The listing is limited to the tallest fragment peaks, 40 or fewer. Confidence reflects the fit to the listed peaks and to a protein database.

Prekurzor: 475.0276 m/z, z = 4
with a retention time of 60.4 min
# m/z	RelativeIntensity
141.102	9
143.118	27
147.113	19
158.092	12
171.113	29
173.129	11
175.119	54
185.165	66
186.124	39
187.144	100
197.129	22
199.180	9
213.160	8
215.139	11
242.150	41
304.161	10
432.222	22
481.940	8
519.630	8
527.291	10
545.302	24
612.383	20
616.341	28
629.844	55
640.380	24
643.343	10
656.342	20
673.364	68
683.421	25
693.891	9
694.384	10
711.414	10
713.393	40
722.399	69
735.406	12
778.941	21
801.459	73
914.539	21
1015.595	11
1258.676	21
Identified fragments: {"143.118": "internal GL-CO", "158.092": "y(1)-NH3", "171.113": "internal GL", "175.119": "y(1)", "185.165": "internal LV-CO", "186.124": "internal GK", "187.144": "internal TI-CO", "197.129": "internal TI-H2O", "213.160": "internal LV", "215.139": "internal TI", "242.150": "b(3)", "304.161": "y(2)", "432.222": "y(3)", "481.940": "y(13)^3+", "519.630": "y(14)^3+", "527.291": "y(4)-H2O", "545.302": "y(4)", "629.844": "y(11)^2+", "656.342": "y(5)-NH3", "673.364": "y(5)", "693.891": "y(12)^2+", "713.393": "y(13)-H2O^2+", "722.399": "y(13)^2+", "778.941": "y(14)^2+", "801.459": "y(6)", "914.539": "y(7)", "1015.595": "y(8)", "1258.676": "y(11)"}
ID: AGLVIGKGGETIKQLQER (confidence 99%)
Molecular formula: C82H145N25O26; Calculated mass: 1896.0793 Da; Mass error: +1.1 ppm; Bonds covered: 13 of 17; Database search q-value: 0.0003; Order not fixed by the main ion series: A1-L3, G8-E10

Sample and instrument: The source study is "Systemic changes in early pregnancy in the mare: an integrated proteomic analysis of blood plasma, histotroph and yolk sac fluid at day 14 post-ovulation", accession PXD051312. Organism: Equus caballus. Proteins were subjected to digestion with trypsin. Note that fragmentation was by HCD.